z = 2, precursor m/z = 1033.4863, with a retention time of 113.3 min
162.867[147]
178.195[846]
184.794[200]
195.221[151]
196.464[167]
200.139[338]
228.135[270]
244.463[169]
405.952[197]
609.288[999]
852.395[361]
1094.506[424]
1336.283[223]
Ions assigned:
- 609.288: y_5+
- 852.395: y_7+
- 1094.506: y_9+
- 228.135: b_2+
- 200.139: a_2+
Assignment: NIDQVSSEVLEGWPDSYK
Certainty: tentative, 60%
Observed mass: 2064.958 Da

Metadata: Organism(s): Homo sapiens. The sample: material: retinal pigment epithelium, organelle-enriched fraction; clinical group: early AMD (Minnesota Grading System stage 2). The digestion used trypsin. Data acquired on Orbitrap Fusion Lumos.